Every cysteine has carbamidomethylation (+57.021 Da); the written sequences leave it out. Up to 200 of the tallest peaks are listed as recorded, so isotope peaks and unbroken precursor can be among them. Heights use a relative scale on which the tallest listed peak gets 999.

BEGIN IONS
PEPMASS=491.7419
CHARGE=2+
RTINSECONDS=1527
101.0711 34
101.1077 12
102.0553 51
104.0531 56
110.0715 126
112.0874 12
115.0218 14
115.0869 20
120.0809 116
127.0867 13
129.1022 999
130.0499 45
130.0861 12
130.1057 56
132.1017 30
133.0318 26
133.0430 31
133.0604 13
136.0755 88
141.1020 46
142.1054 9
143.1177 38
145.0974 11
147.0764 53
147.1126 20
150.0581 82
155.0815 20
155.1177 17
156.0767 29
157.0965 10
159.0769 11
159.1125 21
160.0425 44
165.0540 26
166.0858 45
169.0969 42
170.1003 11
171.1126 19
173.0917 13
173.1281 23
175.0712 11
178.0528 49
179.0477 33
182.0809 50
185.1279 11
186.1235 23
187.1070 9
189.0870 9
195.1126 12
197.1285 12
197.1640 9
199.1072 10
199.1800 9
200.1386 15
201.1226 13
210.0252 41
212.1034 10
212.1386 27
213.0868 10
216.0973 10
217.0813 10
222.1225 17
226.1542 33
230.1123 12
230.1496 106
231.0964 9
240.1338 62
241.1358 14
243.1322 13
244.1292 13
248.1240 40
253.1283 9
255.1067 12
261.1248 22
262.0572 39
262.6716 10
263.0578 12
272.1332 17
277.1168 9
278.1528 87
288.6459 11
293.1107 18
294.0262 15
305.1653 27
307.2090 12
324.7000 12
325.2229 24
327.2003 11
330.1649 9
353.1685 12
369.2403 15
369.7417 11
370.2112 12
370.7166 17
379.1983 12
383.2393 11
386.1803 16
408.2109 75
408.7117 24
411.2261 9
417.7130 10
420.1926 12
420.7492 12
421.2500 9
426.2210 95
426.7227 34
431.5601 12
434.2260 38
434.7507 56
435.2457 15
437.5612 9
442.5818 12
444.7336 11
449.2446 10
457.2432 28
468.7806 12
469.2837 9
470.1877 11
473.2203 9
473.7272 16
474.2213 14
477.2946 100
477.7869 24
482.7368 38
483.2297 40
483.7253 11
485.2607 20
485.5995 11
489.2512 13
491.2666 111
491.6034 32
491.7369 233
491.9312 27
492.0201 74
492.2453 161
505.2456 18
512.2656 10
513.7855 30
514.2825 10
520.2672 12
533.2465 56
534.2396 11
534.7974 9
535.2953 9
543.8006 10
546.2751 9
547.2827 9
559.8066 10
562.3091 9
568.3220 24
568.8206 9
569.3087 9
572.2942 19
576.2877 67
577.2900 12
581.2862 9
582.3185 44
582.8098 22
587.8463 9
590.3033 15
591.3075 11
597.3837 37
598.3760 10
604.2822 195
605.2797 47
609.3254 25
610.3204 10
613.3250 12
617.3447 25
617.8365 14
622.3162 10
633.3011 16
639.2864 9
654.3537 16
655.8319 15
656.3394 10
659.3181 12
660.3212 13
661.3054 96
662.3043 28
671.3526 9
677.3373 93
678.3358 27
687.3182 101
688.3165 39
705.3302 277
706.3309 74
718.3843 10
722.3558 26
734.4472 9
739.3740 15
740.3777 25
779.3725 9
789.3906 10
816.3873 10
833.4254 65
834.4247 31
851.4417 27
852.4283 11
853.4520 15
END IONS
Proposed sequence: DRNFATKM
Conf.: 99%
Elemental formula: C41H67N13O13S
Precursor error: -1.0 ppm
Bond coverage: 7 of 7
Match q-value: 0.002
Protein's organism: Homo sapiens
Termini: one end was not made by the enzyme
Order not shown by the fragments: none
What each peak is: 150.0581 y1 | 278.1528 y2 | 379.1983 y3 | 434.2260 y7(2+) | 272.1332 b2 | 386.1803 b3 | 533.2465 b4 | 604.2822 b5 | 705.3302 b6 | 353.1685 b6(2+) | 833.4254 b7 | 261.1248 y2-17 | 255.1067 b2-17 | 687.3182 b6-18 | 408.2109 b7-18(2+) | 576.2877 a5 | 677.3373 a6 | 482.7368 precursor-18(2+) | 483.2297 precursor-17(2+) | 101.1077 immonium K | 104.0531 immonium M | 112.0874 immonium R-17 | 120.0809 immonium F | 408.7117 b7-18(2+) M+1 | 577.2900 a5 M+1 | 678.3358 a6 M+1 | 688.3165 b6-18 M+1 | 706.3309 b6 M+1 | 834.4247 b7 M+1

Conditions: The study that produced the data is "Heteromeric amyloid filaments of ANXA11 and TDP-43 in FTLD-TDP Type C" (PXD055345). Sample organism: Homo sapiens. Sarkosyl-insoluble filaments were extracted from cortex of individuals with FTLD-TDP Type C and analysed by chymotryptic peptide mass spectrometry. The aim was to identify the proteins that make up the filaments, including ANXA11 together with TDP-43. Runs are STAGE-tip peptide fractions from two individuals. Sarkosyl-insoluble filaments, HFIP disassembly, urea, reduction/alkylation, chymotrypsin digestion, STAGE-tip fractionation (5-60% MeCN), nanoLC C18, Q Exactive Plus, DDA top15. Conditions of this sample: material: prefrontal cortex, sarkosyl-insoluble filament extract; clinical group: FTLD-TDP type C; extract: sarkosyl-insoluble, chymotrypsin digest; fraction: 2. The protease used was chymotrypsin. Precursors were fragmented using HCD; instrument: Q Exactive Plus.